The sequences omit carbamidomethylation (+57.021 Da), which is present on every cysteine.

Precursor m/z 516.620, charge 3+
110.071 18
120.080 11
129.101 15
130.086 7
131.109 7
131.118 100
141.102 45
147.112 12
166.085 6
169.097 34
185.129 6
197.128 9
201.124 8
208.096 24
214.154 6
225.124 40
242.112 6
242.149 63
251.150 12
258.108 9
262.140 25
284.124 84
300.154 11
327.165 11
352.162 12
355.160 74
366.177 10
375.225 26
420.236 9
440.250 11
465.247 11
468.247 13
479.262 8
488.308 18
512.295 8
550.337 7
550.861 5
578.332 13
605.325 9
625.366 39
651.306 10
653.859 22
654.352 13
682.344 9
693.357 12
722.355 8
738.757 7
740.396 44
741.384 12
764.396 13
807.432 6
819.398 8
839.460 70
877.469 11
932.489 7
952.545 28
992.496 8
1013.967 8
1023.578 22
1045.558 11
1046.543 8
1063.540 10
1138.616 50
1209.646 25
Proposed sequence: LQPADAIVDHLLDK
Est. probability: 99%
Mods: none
Elemental formula: C69H114N18O22
Calculated monoisotopic mass: 1546.8355 Da
Matched intensity: 70%
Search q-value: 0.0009
Observed mass: 1546.838 Da
Order not fixed by the main ion series: L1-Q2
Fragment matches: imm(H) (110.07) | y1-H2O (129.10) | y1-NH3 (130.09) | PA-CO internal (141.10) | y1 (147.11) | PA internal (169.10) | AI internal (185.13) | a2 (214.15) | b2-NH3 (225.12) | b2 (242.15) | HL internal (251.15) | ADA internal (258.11) | y2 (262.14) | PAD internal (284.12) | DAI internal (300.15) | VDH internal (352.16) | PADA internal (355.16) | DHL internal (366.18) | y3 (375.23) | y7++ (420.24) | IVDH internal (465.25) | PADAI internal (468.25) | DHLL internal (479.26) | y4 (488.31) | y9++ (512.30) | y11++ (605.33) | y5 (625.37) | y12++ (653.86) | y6 (740.40) | y7 (839.46) | y8 (952.55) | y9 (1023.58) | y10 (1138.62) | y11 (1209.65)

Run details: The study's record names Anaerostipes caccae and Pseudoramibacter alactolyticus. Experimental condition: material: cells; time: mid-exponential phase. The protein sample was treated with trypsin for digestion. How were the spectra acquired? On Q Exactive, using HCD.